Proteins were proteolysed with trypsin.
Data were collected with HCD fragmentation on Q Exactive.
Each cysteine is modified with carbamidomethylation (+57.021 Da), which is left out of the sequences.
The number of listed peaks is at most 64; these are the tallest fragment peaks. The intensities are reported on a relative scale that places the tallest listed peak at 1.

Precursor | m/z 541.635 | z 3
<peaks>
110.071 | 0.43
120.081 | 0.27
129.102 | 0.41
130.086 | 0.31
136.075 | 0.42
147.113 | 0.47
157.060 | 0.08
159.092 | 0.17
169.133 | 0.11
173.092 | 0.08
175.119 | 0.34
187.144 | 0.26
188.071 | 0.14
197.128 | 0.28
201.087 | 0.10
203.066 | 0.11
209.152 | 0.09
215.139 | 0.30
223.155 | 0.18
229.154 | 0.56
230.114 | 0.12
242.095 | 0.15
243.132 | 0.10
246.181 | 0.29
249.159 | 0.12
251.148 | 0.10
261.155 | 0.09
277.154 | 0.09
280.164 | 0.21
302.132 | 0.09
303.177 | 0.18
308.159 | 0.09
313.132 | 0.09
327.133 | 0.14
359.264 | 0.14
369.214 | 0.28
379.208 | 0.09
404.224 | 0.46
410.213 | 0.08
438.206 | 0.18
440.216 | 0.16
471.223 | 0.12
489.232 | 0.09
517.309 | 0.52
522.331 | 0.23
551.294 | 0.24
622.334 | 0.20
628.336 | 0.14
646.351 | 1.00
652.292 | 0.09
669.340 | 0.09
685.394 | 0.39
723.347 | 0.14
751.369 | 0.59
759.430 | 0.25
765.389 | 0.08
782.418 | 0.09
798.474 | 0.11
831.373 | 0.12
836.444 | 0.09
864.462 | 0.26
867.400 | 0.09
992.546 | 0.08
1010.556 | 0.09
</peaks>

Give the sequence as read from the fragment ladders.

Neutral mass 1621.883 Da (precursor m/z 541.635, 3+).

y series read C-terminus first; origin at water plus a proton (19.018):
y1 175.119: +156.101 = R
y2 303.177: +128.058 = Q
y3 404.224: +101.047 = T
y4 517.309: +113.085 = L/I
y5 646.351: +129.042 = E
y6 759.430: +113.079 = L/I
From the last y ion to the intact peptide (MH+): 863.46 = a gap (residues unknown)

b ions, from the N-terminus, starting at a proton (1.007):
b2 173.092: +172.085 = tentatively A + T, order unknown
b4 438.206: +265.114 = tentatively H + Q, order unknown
b5 551.294: +113.088 = L/I
b6 622.334: +71.040 = A
b7 751.369: +129.035 = E
b8 864.462: +113.093 = L/I

That gives <172.085><265.114>LAELLELTQR; these steps do not settle the rest. L is written for L/I.

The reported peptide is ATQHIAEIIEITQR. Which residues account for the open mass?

172.085: AT, 172.085 by calculation
265.114: QH, 265.117 by calculation
The whole peptide comes to 1621.879 Da, against 1621.883 measured.

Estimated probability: 0.99
Matched peaks:
110.07 → Imm-H
173.09 → b2
175.12 → y1
303.18 → y2
379.21 → int. QHI
404.22 → y3
410.21 → a4
438.21 → b4
517.31 → y4
551.29 → b5
622.33 → b6
628.34 → y5-H2O
646.35 → y5
751.37 → b7
759.43 → y6
864.46 → b8